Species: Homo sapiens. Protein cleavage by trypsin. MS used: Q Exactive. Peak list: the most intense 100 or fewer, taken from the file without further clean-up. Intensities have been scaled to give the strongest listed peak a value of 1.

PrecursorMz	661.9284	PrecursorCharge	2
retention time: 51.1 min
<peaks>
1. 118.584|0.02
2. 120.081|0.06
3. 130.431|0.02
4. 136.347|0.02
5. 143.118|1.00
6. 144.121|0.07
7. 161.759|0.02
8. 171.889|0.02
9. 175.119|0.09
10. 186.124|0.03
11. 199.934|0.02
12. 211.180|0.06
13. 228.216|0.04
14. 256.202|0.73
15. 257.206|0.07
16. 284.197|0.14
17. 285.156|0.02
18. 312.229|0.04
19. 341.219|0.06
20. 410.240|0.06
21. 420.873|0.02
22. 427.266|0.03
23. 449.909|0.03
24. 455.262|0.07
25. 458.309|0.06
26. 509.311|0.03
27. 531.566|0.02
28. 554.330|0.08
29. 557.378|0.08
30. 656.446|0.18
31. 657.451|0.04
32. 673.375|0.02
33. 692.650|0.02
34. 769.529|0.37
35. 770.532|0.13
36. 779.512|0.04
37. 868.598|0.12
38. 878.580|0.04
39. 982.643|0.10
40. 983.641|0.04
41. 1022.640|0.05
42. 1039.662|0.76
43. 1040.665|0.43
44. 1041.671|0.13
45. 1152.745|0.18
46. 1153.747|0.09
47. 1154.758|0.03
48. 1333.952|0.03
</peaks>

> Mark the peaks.
175.119 y1 +R
458.309 y4 +VLA
557.378 y5 +V
656.446 y6 +V
769.529 y7 +L
868.598 y8 +V
982.643 y9 +N
1039.662 y10 +G
1152.745 y11 +L
284.197 b2 +[Carbamidomethyl]-LL
341.219 b3 +G
455.262 b4 +N
554.330 b5 +V
1022.640 y10-NH3
143.118 a1
256.202 a2
427.266 a4
285.156 int LGN
312.229 int VLV
144.121 a1 iso1
257.206 a2 iso1
657.451 y6 iso1
770.532 y7 iso1
983.641 y9 iso1
1040.665 y10 iso1
1041.671 y10 iso2
1153.747 y11 iso1
1154.758 y11 iso2

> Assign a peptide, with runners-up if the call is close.
#1 [Carbamidomethyl]-LLGNVLVVVLAR	0.85

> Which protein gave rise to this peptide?
Hemoglobin fetal subunit beta (P02081, Bos taurus), residues 104 to 115; the same sequence is also encoded elsewhere (other genes: 1).

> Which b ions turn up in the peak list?
b2, b3, b4 and b5.

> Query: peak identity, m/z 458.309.
The peak at m/z 458.309 is the ion y4, which here means the last 4 residues (VLAR), charge 1+.